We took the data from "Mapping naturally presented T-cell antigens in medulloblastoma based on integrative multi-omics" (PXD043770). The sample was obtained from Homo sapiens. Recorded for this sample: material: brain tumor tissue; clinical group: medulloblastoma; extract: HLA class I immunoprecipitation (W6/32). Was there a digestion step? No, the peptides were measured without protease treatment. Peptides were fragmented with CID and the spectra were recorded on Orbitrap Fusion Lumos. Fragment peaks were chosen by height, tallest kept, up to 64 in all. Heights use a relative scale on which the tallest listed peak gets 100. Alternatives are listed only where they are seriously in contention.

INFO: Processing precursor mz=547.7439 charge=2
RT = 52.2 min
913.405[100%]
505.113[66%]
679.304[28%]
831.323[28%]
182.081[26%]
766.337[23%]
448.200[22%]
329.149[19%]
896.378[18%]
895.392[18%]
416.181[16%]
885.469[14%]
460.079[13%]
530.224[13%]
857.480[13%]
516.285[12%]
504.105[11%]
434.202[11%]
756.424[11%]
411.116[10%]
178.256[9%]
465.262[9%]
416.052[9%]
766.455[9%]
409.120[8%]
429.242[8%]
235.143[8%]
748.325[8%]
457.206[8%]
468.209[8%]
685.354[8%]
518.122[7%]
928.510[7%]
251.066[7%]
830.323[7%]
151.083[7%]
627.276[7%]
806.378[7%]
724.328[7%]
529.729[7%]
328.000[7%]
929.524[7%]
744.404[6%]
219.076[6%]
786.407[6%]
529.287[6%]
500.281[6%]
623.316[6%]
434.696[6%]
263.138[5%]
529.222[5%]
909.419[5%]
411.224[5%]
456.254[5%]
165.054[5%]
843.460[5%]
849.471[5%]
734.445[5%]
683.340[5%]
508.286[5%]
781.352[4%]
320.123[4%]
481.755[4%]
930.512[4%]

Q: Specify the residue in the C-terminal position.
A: Tyrosine (Y)

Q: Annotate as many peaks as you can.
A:
182.08 → y(1)+
329.15 → y(2)+
416.18 → y(3)+
468.21 → b(5)+
530.22 → y(4)+
627.28 → y(5)+
679.30 → b(7)+
724.33 → y(6)+
748.33 → b(8)-H2O+
766.34 → b(8)+
781.35 → y(7)+
895.39 → b(9)-H2O+
896.38 → y(8)+
913.41 → b(9)+

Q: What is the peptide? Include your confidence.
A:
#1 PTDGPPNSFY - very strong